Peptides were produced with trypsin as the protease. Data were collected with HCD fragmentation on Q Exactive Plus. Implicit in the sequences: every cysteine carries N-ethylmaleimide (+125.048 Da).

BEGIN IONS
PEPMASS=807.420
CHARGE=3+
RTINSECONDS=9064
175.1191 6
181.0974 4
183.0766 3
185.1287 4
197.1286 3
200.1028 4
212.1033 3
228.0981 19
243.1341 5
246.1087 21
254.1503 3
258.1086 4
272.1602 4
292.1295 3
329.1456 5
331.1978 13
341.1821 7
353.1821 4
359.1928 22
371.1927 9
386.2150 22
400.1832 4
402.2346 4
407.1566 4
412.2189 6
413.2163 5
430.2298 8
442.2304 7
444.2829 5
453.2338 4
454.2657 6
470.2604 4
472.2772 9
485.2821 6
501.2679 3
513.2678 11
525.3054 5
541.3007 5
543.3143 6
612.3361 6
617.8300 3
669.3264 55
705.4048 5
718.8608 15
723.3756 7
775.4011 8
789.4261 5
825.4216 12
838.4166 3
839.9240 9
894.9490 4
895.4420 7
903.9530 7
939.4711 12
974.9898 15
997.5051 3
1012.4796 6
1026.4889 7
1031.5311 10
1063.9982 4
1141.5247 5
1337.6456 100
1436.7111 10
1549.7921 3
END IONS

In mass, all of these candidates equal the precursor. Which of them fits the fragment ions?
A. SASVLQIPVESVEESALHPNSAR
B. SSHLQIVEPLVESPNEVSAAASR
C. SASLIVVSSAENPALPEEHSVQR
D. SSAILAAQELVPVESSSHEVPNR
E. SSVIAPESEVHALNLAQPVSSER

D fits best.

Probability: 0.99
Fragment ions: 175.1191 (y1+), 386.2150 (y3+), 485.2821 (y4+), 838.4166 (y7+), 1012.4796 (y9+), 1141.5247 (y10+), 1337.6456 (y12+), 669.3264 (y12++), 1436.7111 (y13+), 718.8608 (y13++), 1549.7921 (y14+), 775.4011 (y14++), 839.9240 (y15++), 939.4711 (y17++), 974.9898 (y18++), 1031.5311 (y19++), 246.1087 (b3+), 359.1928 (b4+), 472.2772 (b5+), 543.3143 (b6+), 228.0981 (b3-H2O+), 341.1821 (b4-H2O+), 454.2657 (b5-H2O+), 525.3054 (b6-H2O+), 331.1978 (a4+), 444.2829 (a5+), 185.1287 (AI internal), 197.1286 (VP internal), 200.1028 (AQ internal), 212.1033 (PN internal), 243.1341 (EL internal), 254.1503 (SAI-H2O internal), 258.1086 (QE internal), 272.1602 (SAI internal), 329.1456 (AQE internal), 353.1821 (QEL-H2O internal), 371.1927 (QEL internal), 400.1832 (AAQE internal), 442.2304 (AQEL internal), 470.2604 (QELV internal)